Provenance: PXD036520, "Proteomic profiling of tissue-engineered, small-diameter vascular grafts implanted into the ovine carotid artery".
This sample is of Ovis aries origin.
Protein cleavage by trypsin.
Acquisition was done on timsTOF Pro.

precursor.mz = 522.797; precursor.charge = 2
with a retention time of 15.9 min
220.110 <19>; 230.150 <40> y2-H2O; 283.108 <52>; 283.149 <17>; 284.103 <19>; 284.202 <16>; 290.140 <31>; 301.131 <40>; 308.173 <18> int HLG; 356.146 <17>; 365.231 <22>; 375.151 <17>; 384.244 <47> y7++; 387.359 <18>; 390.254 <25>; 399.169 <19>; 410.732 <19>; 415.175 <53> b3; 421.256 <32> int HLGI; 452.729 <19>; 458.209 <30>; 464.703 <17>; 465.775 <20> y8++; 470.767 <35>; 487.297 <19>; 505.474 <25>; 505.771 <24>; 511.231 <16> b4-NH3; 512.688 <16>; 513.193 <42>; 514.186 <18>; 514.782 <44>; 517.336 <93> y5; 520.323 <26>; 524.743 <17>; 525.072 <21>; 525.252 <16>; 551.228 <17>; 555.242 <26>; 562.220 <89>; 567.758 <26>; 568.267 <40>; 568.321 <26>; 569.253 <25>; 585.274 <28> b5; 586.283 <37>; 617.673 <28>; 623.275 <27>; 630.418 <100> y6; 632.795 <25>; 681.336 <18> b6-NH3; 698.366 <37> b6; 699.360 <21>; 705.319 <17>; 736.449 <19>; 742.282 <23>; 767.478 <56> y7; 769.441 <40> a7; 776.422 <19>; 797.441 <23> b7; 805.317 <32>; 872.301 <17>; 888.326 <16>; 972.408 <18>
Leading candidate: NYHLGIVTK, near certain
Modifications: none
Theoretical neutral mass: 1043.5764 Da
Bonds covered: 7 of 8
Protein's organism: Ovis aries
Observed mass: 1043.579 Da